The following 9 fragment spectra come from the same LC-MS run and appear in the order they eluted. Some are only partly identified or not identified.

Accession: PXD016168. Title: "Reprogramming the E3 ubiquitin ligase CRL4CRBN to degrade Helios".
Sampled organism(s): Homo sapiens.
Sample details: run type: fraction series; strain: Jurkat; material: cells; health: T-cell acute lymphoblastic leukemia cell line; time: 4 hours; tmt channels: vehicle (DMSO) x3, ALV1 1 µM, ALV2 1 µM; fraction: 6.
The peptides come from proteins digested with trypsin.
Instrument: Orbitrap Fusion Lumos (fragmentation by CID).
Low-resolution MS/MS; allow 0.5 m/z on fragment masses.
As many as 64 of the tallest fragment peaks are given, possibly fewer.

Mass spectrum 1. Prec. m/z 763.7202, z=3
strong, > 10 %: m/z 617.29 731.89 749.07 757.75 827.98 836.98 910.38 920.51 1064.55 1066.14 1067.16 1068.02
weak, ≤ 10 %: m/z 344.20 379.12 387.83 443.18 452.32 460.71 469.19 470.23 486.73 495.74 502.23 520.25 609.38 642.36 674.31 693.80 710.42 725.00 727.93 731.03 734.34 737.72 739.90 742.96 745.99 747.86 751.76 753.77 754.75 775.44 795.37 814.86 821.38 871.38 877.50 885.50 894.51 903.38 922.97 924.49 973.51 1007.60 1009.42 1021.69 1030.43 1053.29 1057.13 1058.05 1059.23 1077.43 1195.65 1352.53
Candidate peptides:
- [+229.1629]-NTGN[+0.9840]GTQSSMGSPLTRPTPR, probability 0.99
Modified residues: a TMT 6/10/11-plex tag on the N-terminus and deamidation on N4 | Protein match: CLIP-associating protein 2 (CLASP2, O75122) | Protein positions: 881-900 | Organism: Homo sapiens | Observed mass: 2288.139 Da
Ion assignments:
b1+ 344.20
y4+ 470.23
b3+ 502.23
y5-NH3+ 609.38
b4+ 617.29
b5+ 674.31
y13++ 693.80
y6-NH3+ 710.42
y14-H2O++ 749.07
b6+ 775.44
y16-H2O++ 827.98
y16++ 836.98
b7-H2O+ or y17-H2O++ 885.50
y17++ 894.51
b7+ 903.38
b16++ 910.38
y8-NH3+ 920.51
y18++ 922.97
y19++ or b8-NH3+ 973.51
y9-NH3+ 1007.60
b19++ 1058.05
y10-NH3+ 1064.55
b9+ 1077.43
b12+ 1352.53

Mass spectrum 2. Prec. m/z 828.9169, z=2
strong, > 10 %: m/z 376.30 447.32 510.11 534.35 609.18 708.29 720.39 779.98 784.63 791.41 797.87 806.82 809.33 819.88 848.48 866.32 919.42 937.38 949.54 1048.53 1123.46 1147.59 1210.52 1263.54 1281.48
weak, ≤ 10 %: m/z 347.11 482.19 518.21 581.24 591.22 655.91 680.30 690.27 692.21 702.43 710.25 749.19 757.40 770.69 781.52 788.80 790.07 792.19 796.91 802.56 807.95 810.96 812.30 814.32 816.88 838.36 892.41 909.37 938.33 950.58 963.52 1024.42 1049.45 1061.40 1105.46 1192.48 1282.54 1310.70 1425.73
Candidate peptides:
- C[+57.0215]ADYVVTGAWSAK[+229.1629], probability 0.99
Modified residues: carbamidomethylation on C1 and a TMT 6/10/11-plex tag on K13 | Protein match: Phosphoserine aminotransferase (PSAT1, Q9Y617) | Protein positions: 98-110 | Organism: Homo sapiens | Observed mass: 1655.819 Da
Ion assignments:
b3+ 347.11
y1+ 376.30
y2+ 447.32
a4+ 482.19
b4+ 510.11
y3+ 534.35
a5+ 581.24
b5-H2O+ 591.22
b5+ 609.18
y10++ 655.91
a6+ 680.30
b6-H2O+ 690.27
y4-H2O+ 702.43
b6+ 708.29
y4+ 720.39
y5+ 791.41
b7+ 809.33
precursor-H2O++ 819.88
a8+ 838.36
y6+ 848.48
b8+ 866.32
a9+ 909.37
b9-H2O+ 919.42
b9+ 937.38
b9+ 13C 938.33
y7+ 949.54
y7+ 13C 950.58
y8+ 1048.53
y8+ 13C 1049.45
b10-H2O+ 1105.46
b10+ 1123.46
y9+ 1147.59
b11-H2O+ 1192.48
b11+ 1210.52
b12-H2O+ 1263.54
b12+ 1281.48
b12+ 13C 1282.54
y10+ 1310.70
y11+ 1425.73

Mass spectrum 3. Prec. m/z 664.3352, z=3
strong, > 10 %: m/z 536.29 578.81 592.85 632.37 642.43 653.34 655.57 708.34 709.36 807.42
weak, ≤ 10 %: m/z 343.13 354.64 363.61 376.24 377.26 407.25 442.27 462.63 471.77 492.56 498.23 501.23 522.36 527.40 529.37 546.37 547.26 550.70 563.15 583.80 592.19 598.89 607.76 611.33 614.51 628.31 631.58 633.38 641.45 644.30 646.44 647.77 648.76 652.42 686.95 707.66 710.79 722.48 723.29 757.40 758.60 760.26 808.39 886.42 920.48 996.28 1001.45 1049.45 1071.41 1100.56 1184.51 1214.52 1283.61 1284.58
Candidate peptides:
- [+229.1629]-PFHDSEELVPLC[+57.0215]YR, probability 0.99
Modified residues: a TMT 6/10/11-plex tag on the N-terminus and carbamidomethylation on C12 | Protein match: Intraflagellar transport protein 122 homolog (IFT122, Q9HBG6) | Protein positions: 1046-1059 | Organism: Homo sapiens | Observed mass: 1989.984 Da
Ion assignments:
y5++ or b4-H2O++ 354.64
b6++ 471.77
y3+ 498.23
b7-H2O++ 527.40
b7++ 536.29
b8-H2O++ 583.80
b8++ 592.85
b9++ 642.43
y5+ 708.34
y5+ 13C 709.36
y6+ 807.42
y6+ 13C 808.39
y7+ 920.48
y8+ 1049.45
b9+ 1283.61
b9+ 13C 1284.58

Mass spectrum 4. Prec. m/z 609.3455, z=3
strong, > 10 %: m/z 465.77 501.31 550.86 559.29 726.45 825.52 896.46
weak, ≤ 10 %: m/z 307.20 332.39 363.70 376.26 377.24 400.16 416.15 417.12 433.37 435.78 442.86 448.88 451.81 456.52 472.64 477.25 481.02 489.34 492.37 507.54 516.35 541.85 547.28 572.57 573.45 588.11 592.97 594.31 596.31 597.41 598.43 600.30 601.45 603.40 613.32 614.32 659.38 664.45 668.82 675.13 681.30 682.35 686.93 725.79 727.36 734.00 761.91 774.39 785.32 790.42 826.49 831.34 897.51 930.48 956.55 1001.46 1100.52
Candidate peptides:
- [+229.1629]-EQTADGVAVIPVLQ[+0.9840]R, probability 0.99
Modified residues: a TMT 6/10/11-plex tag on the N-terminus and deamidation on Q14 | Protein match: ADP-sugar pyrophosphatase (NUDT5, Q9UKK9) | Protein positions: 56-70 | Organism: Homo sapiens | Observed mass: 1825.015 Da
Ion assignments:
y6++ 363.70
y8++ 448.88
b7++ 465.77
b8++ 501.31
y4+ 516.35
b9++ 550.86
y5-NH3+ 596.31
y5+ 613.32
y6+ 726.45
y6+ 13C 727.36
b5+ 774.39
y7+ 825.52
b6+ 831.34
y8+ 896.46
y8+ 13C 897.51
b7+ 930.48
b8+ 1001.46
b9+ 1100.52

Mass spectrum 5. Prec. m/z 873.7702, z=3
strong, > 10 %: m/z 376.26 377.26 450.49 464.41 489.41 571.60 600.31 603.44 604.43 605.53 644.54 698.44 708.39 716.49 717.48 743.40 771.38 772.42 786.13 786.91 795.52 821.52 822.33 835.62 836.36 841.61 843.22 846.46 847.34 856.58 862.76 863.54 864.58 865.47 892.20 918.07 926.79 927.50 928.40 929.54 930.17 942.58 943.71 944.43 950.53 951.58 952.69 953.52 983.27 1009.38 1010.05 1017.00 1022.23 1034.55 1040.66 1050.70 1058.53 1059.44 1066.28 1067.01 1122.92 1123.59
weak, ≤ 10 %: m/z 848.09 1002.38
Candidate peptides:
- [+229.1629]-C[+57.0215]EHDGVMTGAN[-17.0265]GEVSFINIK[+229.1629], probability 0.60
- other, probability 0.40
Observed mass: 2618.289 Da
Ion assignments:
y1+ 376.26
y1+ 13C 377.26
b6++ 464.41
y2+ 489.41
y3+ 603.44
y3+ 13C 604.43
b10++ 644.54
y4-H2O+ 698.44
y4+ 716.49
y4+ 13C 717.48
b4+ 771.38
b13++ 786.13
b14++ 835.62
y5+ 863.54
y5+ 13C 864.58
b6+ 927.50
y6+ 950.53
b7+ 1058.53
b7+ 13C 1059.44
b18++ 1066.28

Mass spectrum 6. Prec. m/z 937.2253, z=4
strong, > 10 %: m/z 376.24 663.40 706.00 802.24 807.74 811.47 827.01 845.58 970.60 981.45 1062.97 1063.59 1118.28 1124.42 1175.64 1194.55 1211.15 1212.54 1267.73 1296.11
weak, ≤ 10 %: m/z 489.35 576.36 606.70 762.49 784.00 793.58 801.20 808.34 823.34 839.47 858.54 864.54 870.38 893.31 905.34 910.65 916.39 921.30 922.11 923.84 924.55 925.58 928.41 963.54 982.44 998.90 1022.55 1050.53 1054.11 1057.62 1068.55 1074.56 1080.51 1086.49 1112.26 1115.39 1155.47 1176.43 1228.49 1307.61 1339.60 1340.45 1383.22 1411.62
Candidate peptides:
- [+229.1629]-VMSNLVEHN[+0.9840]GVLESEAGQPQALGSSGTC[+57.0215]SSLK[+229.1629], probability 0.80
- [+229.1629]-VMSN[+0.9840]LVEHNGVLESEAGQPQALGSSGTC[+57.0215]SSLK[+229.1629], probability 0.15
Too few site-determining ions to place the modification firmly.
Protein match: Ribosomal RNA processing protein 1 homolog B (RRP1B, Q14684) | Protein positions: 601-632 | Organism: Homo sapiens | Observed mass: 3744.872 Da
Ion assignments (best match):
y1+ 376.24
y2+ 489.35
y3+ 576.36
y4+ 663.40
b11++ 706.00
b12++ 762.49
y14++ 811.47
y5+ 823.34
b13++ 827.01
b14++ 870.38
y6+ 924.55
y6+ 13C 925.58
y7-H2O+ 963.54
b16++ 970.60
y7+ 981.45
y7+ 13C 982.44
b17++ 998.90
y8-H2O+ 1050.53
b18-H2O++ 1054.11
b18++ 1062.97
y8+ 1068.55
y9+ 1155.47
b20++ 1175.64
y10-H2O+ 1194.55
b21++ 1211.15
y10+ 1212.54
b22++ 1267.73
b23++ 1296.11
y11-H2O+ 1307.61
b24++ 1339.60
b25++ 1383.22
b26++ 1411.62

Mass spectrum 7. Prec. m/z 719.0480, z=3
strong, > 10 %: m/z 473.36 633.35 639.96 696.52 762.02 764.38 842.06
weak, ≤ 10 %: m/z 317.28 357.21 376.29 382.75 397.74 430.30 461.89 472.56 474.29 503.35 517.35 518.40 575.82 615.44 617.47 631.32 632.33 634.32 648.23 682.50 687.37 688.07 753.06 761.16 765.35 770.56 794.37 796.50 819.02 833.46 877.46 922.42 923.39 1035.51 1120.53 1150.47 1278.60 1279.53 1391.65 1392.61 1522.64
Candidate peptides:
- [+229.1629]-SLSNYQLDQLMC[+57.0215]PK[+229.1629], probability 0.99
Modified residues: a TMT 6/10/11-plex tag on the N-terminus, carbamidomethylation on C12 and a TMT 6/10/11-plex tag on K14 | Protein match: WD repeat-containing protein 76 (WDR76, Q9H967) | Protein positions: 55-68 | Organism: Homo sapiens | Observed mass: 2154.122 Da | Termini: one end was not made by the enzyme
Ion assignments:
y1+ 376.29
y4++ 382.75
b2+ 430.30
y2+ 473.36
y2+ 13C 474.29
b7++ 518.40
b8++ 575.82
b4+ 631.32
b4+ 13C 632.33
y3+ 633.35
y3+ 13C 634.32
b9++ 639.96
b10-H2O++ 687.37
b10++ 696.52
b11-H2O++ 753.06
b11++ 762.02
y4+ 764.38
y4+ 13C 765.35
b5+ 794.37
b12++ 842.06
y5+ 877.46
b6+ 922.42
b6+ 13C 923.39
b7+ 1035.51
y7+ 1120.53
b8+ 1150.47
b9+ 1278.60
b9+ 13C 1279.53
b10+ 1391.65
b10+ 13C 1392.61
b11+ 1522.64

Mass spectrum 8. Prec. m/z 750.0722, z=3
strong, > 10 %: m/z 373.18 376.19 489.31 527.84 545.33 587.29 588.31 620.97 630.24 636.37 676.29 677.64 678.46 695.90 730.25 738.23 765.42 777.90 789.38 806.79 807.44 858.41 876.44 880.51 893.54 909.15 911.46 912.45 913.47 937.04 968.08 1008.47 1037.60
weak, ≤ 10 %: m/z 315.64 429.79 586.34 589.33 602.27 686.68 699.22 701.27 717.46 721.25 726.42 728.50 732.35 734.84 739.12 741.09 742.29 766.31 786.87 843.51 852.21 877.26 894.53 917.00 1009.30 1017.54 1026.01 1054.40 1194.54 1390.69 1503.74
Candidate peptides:
- [+229.1629]-RT[+27.9949]DDIPVWDQEFLK[+229.1629], probability 0.85
- other, probability 0.15
Modified residues: a TMT 6/10/11-plex tag on the N-terminus, formylation on T2 and a TMT 6/10/11-plex tag on K14 | Protein match: S-phase kinase-associated protein 1 (SKP1, P63208) | Protein positions: 81-94 | Organism: Homo sapiens | Observed mass: 2247.195 Da
Ion assignments:
b3++ 315.64
b4++ 373.18
y1+ 376.19
b5++ 429.79
y2+ 489.31
b7++ 527.84
a3+ 602.27
b8++ 620.97
b3+ 630.24
y3+ 636.37
b9++ 678.46
y9++ 695.90
b10++ 742.29
y4+ 765.42
y4+ 13C 766.31
b11++ 806.79
b5+ 858.41
y5-NH3+ 876.44
y5-NH3+ 13C 877.26
b12++ 880.51
y5+ 893.54
y5+ 13C 894.53
b13++ 937.04
y6+ 1008.47
y6+ 13C 1009.30
b7+ 1054.40
y7+ 1194.54
y9+ 1390.69
y10+ 1503.74

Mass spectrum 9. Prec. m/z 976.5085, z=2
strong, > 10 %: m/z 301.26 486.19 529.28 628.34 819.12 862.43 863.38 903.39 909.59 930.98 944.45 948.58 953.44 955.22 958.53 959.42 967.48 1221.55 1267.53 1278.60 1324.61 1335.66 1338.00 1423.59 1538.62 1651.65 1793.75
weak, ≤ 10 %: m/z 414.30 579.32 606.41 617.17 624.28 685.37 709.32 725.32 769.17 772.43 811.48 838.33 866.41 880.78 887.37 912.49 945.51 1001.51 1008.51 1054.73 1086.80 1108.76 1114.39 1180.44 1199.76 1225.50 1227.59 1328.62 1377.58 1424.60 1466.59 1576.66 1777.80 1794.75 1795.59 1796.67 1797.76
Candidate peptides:
- [+229.1629]-ALDVGSGS[+27.9949]GILTAC[+57.0215]FAR, probability 0.90
Modified residues: a TMT 6/10/11-plex tag on the N-terminus, formylation on S8 and carbamidomethylation on C14 | Protein match: Protein-L-isoaspartate(D-aspartate) O-methyltransferase (PCMT1, P22061) | Protein positions: 82-98 | Organism: Homo sapiens | Observed mass: 1951.002 Da
Ion assignments:
b1+ 301.26
b2+ 414.30
b3+ 529.28
y5+ 624.28
b4+ 628.34
b5+ 685.37
y6+ 725.32
b6+ 772.43
b7-H2O+ 811.48
y7+ 838.33
b8+ 944.45
b8+ 13C 945.51
precursor-H2O++ 967.48
b9+ 1001.51
y9+ 1008.51
y11+ 1180.44
a11+ 1199.76
b11+ 1227.59
y12+ 1267.53
y13+ 1324.61
b12+ 1328.62
y14+ 1423.59
y14+ 13C 1424.60
y15+ 1538.62
y16+ 1651.65
b16+ 1777.80